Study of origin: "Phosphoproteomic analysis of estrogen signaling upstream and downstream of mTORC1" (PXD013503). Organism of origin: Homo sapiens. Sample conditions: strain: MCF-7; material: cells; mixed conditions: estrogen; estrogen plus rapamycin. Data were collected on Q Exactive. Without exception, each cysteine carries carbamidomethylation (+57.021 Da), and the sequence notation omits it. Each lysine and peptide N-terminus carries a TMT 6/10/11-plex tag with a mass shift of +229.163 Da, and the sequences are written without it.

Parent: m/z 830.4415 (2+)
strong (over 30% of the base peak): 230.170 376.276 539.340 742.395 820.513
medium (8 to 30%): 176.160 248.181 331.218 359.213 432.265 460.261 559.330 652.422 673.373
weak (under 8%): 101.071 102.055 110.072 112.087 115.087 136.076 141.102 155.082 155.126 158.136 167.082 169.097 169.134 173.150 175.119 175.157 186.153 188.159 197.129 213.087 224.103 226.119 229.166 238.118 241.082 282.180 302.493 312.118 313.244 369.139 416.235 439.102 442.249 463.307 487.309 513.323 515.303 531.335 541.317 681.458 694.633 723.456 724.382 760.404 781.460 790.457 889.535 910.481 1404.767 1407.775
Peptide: ETVNS(ph)PAIYK, confident
Formula: C66[13C]8H121N14[15N]2O24P; Theoretical neutral mass: 1658.8686 Da; Precursor mass error: -0.1 ppm; Bonds covered: 9 of 9; From protein: Probable U3 small nucleolar RNA-associated protein 11 (UTP11, Q9Y3A2); Taxon: Homo sapiens; Precursor neutral mass: 1658.868 Da
Annotated peaks: 376.276 -> y1 +K, 539.340 -> y2 +Y, 652.422 -> y3 +I, 723.456 -> y4 +A, 820.513 -> y5 +P, 359.213 -> b1 +E, 460.261 -> b2 +T, 559.330 -> b3 +V, 673.373 -> b4 +N, 889.535 -> y6-H3PO4, 442.249 -> b2-H2O, 541.317 -> b3-H2O, 742.395 -> b5-H3PO4, 910.481 -> b7-H3PO4, 331.218 -> a1, 432.265 -> a2, 531.335 -> a3, 781.460 -> parent-H3PO4(2+), 141.102 -> int(PA-CO), 169.097 -> int(PA), 282.180 -> int(PAI), 102.055 -> Imm-E, 136.076 -> Imm-Y, 230.170 -> intact tag